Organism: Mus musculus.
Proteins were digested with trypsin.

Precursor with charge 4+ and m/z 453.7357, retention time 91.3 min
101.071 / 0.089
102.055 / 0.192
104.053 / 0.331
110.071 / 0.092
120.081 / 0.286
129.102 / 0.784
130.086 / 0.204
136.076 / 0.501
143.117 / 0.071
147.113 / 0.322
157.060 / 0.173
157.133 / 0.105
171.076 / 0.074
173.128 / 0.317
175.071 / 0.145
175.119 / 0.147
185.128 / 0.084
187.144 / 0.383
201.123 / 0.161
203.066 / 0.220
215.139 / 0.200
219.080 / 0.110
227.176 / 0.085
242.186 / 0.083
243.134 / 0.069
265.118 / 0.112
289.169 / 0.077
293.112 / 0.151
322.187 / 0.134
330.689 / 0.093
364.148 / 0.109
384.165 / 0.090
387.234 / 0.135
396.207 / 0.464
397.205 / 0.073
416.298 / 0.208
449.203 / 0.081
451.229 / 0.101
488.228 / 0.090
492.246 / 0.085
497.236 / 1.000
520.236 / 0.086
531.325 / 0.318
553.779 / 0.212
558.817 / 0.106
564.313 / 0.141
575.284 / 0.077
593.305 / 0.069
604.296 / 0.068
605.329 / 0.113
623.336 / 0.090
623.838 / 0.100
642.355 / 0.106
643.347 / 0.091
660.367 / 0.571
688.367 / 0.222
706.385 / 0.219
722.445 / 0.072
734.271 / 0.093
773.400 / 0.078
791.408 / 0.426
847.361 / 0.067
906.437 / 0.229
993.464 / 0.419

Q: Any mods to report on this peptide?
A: No, nothing to report.

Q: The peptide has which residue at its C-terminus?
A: K = lysine.

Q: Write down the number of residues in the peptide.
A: Residues: 15.

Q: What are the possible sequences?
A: LKYEATISDMEDRLK
Match confidence: confident

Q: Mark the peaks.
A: y1 at 147.113; y3 at 416.298; y4 at 531.325; y5 at 660.367; y5^2+ at 330.689; y6 at 791.408; y6^2+ at 396.207; y7 at 906.437; y8 at 993.464; y8^2+ at 497.236; y9^2+ at 553.779; b2 at 242.186; b5 at 605.329; y1-H2O at 129.102; y1-NH3 at 130.086; y5-H2O at 642.355; y5-NH3 at 643.347; y6-H2O at 773.400; y8-H2O^2+ at 488.228; b6-H2O at 688.367; internal-IS-CO at 173.128; internal-SD-CO at 175.071; internal-TI-CO at 187.144; internal-IS at 201.123; internal-SD at 203.066; internal-TI at 215.139; internal-YE-CO at 265.118; internal-YE at 293.112; internal-YEA at 364.148; internal-KYEA at 492.246; immonium E at 102.055; immonium M at 104.053; immonium Y at 136.076